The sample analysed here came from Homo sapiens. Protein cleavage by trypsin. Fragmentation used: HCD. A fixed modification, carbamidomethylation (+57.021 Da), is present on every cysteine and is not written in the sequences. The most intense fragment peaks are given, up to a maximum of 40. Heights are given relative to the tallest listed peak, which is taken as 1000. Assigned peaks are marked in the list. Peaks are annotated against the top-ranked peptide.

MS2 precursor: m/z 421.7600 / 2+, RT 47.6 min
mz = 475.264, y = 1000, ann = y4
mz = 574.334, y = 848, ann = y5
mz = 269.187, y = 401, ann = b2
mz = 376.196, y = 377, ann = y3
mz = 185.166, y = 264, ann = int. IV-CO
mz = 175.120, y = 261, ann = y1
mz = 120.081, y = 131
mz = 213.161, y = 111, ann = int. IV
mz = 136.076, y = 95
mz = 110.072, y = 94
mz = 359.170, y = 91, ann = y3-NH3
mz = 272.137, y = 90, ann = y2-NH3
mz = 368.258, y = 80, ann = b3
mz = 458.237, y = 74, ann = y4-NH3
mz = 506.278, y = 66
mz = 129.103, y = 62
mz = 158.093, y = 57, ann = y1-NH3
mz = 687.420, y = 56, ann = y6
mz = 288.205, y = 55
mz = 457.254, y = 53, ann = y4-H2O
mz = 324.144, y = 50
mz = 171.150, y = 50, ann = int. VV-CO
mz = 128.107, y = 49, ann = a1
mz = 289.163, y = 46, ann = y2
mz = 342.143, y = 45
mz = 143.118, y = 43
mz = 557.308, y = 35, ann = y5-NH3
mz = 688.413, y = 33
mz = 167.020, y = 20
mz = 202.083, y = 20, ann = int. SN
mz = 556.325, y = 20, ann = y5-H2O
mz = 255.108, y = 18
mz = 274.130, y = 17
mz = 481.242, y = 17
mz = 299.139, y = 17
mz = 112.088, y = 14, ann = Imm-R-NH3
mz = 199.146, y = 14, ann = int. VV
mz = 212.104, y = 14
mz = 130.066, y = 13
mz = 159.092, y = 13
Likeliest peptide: [+42.0106]-LIVVSNR (secure)
Mods: acetylation on the N-terminus | Formula: C37H67N11O11 | Precursor mass error: +3.9 ppm | Share of listed intensity explained: 83% | Bond coverage: 6 of 6 | Species: Homo sapiens | Neutral mass: 841.505 Da | Order not shown by the fragments: none